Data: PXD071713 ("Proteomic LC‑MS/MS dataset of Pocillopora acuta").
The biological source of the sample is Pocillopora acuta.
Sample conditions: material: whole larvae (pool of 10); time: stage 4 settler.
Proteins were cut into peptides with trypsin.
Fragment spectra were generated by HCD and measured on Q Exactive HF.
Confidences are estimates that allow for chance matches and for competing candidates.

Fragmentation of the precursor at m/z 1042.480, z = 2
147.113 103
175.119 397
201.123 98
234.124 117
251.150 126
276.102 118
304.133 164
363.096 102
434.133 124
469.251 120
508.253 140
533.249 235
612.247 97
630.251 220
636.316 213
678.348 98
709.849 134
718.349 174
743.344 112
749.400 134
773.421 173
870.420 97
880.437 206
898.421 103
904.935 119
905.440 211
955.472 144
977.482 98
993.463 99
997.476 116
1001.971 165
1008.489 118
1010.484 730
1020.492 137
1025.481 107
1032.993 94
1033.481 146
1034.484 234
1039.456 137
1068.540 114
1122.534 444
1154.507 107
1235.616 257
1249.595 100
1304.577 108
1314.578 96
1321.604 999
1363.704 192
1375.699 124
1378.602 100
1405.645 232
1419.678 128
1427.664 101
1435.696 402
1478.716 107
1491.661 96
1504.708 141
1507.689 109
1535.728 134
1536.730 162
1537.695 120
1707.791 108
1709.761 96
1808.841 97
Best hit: M(+15.99)QTNDDKINQMIQFADR
Conf.: confident
Other possibilities: none
Modifications: oxidation on M1
Chemical formula: C85H138N26O31S2
Calculated monoisotopic mass: 2082.9463 Da
Bond coverage: 12 of 16
Peak annotations: 175.119 -> y1 | 276.102 -> b2 | 508.253 -> y4 | 636.316 -> y5 | 749.400 -> y6 | 880.437 -> y7 | 898.421 -> b8-CH4SO | 904.935 -> y15++ | 905.440 -> y15++ 13C | 1008.489 -> y8 | 1010.484 -> precursor-CH4SO++ | 1033.481 -> precursor-H2O++ | 1122.534 -> y9 | 1235.616 -> y10 | 1363.704 -> y11 | 1478.716 -> y12 | 1707.791 -> y14 | 1808.841 -> y15